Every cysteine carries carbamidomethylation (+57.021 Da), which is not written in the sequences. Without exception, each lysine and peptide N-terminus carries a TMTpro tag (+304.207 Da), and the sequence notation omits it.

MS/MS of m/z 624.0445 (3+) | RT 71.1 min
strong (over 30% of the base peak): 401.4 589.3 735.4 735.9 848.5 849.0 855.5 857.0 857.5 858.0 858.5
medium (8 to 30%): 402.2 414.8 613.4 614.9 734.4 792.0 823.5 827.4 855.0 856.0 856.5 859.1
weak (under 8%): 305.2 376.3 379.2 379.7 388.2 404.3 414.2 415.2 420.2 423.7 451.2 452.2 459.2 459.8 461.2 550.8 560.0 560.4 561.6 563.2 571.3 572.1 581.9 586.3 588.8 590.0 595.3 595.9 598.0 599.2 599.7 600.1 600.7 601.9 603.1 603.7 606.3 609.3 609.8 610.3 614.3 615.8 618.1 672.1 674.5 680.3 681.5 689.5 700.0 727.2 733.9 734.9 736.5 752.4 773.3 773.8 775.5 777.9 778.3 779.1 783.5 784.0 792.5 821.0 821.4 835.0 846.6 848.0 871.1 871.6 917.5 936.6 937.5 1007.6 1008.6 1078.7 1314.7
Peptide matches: {"VGVNTAALARPDLIR": 0.99}
Mods: only the fixed ones; Molecular formula: C76[13C]7H145N23[15N]2O23; Precursor mass error: -0.2 ppm; Matched intensity: 27%; Cleavages seen: 11 of 14; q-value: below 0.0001; Neutral mass: 1869.112 Da
Fragment assignments: y3 (401.4) | y5 (613.4) | y14²⁺ (734.4) | b1 (404.3) | b2 (461.2) | b3 (560.4) | b4 (674.5) | b5 (775.5) | b6 (846.6) | b7 (917.5) | b12²⁺ (735.4) | b13²⁺ (792.0) | b14²⁺ (848.5) | y7-NH3 (823.5) | y3+i (402.2) | y5+i (614.3)

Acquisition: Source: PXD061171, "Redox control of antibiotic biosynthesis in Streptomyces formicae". The sample is from Streptomyces formicae. The sample: material: whole-cell biomass; medium: SFM agar; time: 5 days growth. For digestion, trypsin was used. For these measurements the instrument was Orbitrap Eclipse and fragmentation was done by CID. Expect fragment mass errors of up to 0.5 m/z.